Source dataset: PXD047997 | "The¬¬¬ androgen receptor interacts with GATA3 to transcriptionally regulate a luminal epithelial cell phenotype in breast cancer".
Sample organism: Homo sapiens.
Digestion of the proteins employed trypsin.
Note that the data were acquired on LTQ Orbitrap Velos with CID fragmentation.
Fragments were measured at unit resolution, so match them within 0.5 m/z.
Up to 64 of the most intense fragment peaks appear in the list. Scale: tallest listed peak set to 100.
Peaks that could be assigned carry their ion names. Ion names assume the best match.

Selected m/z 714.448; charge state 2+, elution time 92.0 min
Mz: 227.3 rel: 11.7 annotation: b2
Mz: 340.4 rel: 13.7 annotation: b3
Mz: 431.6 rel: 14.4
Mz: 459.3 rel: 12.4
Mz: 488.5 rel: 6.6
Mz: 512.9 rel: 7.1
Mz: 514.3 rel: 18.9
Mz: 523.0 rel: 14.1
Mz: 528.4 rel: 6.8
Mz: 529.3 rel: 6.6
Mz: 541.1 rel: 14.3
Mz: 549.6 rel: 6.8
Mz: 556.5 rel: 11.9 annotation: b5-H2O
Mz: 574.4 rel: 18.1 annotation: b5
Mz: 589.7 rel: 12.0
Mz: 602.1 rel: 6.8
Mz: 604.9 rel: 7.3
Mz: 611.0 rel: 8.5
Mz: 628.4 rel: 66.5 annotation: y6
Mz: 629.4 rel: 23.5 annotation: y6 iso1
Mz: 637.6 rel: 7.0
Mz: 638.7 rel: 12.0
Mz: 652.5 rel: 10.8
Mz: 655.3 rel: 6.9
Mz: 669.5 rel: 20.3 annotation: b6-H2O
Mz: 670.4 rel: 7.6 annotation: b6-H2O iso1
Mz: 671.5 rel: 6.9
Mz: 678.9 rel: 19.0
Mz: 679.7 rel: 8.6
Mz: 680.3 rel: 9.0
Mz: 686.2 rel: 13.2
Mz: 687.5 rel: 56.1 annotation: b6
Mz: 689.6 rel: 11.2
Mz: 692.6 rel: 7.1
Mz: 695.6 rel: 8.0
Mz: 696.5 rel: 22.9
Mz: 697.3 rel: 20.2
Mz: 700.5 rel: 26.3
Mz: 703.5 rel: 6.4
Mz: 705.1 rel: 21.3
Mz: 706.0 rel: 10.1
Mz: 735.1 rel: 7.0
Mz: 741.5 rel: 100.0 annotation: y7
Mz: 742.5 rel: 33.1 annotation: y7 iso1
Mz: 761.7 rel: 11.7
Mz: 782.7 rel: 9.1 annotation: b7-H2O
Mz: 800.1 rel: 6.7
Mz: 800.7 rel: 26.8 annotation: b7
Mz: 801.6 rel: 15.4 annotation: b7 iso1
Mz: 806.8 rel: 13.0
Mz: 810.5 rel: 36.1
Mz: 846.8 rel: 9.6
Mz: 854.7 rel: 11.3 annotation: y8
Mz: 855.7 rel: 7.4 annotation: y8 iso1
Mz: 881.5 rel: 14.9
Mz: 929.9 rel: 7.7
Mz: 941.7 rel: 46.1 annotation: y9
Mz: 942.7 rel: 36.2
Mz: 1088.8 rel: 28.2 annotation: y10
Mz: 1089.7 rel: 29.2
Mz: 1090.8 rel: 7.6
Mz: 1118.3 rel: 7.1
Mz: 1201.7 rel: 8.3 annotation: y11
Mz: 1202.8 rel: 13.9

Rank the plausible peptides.
  LLLFSIIPVDGLK, probability 0.99

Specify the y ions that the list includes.
y6, y7, y8, y9, y10 and y11.